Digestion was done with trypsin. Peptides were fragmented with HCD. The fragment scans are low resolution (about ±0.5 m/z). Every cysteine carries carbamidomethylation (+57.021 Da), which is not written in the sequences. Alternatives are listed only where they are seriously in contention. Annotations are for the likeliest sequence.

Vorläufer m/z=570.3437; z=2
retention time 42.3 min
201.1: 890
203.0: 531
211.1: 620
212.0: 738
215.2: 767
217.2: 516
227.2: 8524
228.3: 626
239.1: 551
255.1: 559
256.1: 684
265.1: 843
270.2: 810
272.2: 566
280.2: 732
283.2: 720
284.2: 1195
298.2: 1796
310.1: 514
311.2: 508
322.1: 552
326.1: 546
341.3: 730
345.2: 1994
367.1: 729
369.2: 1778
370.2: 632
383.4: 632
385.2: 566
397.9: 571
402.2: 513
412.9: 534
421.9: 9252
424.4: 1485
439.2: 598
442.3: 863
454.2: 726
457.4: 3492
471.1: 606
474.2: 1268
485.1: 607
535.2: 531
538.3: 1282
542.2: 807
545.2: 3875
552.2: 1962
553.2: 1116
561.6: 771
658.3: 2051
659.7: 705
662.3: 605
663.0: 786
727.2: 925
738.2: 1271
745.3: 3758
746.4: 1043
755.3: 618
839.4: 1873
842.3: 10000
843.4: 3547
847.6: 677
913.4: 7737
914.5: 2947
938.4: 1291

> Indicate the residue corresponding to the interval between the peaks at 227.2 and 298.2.
A residue mass of 71.0, that of alanine (A), matches the observed gap of 71.0.

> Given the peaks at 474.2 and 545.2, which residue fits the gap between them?
It works out to 71.0, which fits alanine (A) (residue mass 71.0).

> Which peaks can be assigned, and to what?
{"345.2": "y3 +GLR", "474.2": "y4 +E", "545.2": "y5 +A", "658.3": "y6 +I", "745.3": "y7 +S", "842.3": "y8 +P", "421.9": "y8^2", "913.4": "y9 +A", "457.4": "y9^2", "227.2": "b2 +LI", "298.2": "b3 +A", "280.2": "b3-H2O", "367.1": "a4", "454.2": "a5", "270.2": "a3 or y2-H2O", "746.4": "y7 13C", "843.4": "y8 13C", "914.5": "y9 13C"}

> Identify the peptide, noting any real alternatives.
LIAPSIAEGLR
Confidence: 0.99

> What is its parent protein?
Mannitol-1-phosphate 5-dehydrogenase (mtlD, P42957), residues 96 to 106.

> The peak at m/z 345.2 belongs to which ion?
m/z 345.2 represents y3, namely the last 3 residues (GLR), charge 1+.